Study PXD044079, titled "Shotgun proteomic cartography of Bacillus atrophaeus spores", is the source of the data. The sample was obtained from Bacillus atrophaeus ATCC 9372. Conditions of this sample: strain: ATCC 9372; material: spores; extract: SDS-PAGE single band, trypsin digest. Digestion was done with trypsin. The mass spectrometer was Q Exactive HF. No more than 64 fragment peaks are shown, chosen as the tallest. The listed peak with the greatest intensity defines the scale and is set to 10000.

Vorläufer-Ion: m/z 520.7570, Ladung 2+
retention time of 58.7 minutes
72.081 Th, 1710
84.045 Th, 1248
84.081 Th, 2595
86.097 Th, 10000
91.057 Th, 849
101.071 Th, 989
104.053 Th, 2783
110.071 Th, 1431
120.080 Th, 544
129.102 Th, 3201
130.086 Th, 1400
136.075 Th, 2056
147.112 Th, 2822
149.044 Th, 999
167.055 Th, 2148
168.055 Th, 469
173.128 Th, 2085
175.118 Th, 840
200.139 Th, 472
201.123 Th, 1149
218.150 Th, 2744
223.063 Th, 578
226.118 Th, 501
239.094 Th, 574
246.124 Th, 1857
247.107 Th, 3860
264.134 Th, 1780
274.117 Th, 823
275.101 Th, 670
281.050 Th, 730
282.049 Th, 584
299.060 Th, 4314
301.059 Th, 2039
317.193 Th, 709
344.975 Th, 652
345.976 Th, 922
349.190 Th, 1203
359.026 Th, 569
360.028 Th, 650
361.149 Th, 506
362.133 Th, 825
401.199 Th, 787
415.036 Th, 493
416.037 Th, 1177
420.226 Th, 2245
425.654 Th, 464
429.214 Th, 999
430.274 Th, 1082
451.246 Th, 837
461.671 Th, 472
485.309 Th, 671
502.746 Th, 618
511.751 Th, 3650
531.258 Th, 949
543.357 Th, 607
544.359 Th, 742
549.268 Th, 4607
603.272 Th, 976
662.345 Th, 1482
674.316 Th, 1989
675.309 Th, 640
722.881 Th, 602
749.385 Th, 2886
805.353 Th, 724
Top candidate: QYSIEAMAK (prob. 0.99)
Chemical formula: C45H73N11O15S
Calculated monoisotopic mass: 1039.5008 Da
Share of listed intensity explained: 60%
Bond coverage: 7 of 8
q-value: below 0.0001
Source protein: Flotillin-like protein (BATR1942_13320, A0ABM5M099)
Protein positions: 348-356
Taxon: Bacillus atrophaeus
Assignments: imm E-H2O (84.045), imm K-NH3 (84.081), imm L/I (86.097), a1 (101.071), imm M (104.053), y1-H2O (129.102), y1-NH3 (130.086), imm Y (136.075), y1 (147.112), y2-H2O (200.139), y2-NH3 (201.123), y2 (218.150), a2 (264.134), b2-H2O (274.117), b2-NH3 (275.101), y3 (349.190), b3-H2O (361.149), b3-NH3 (362.133), internal SIEA (401.199), y4 (420.226), p-H2O²⁺ (511.751), y5-H2O (531.258), y5 (549.268), b5-H2O (603.272), y6 (662.345), b6-H2O (674.316), y7 (749.385), b7-H2O (805.353)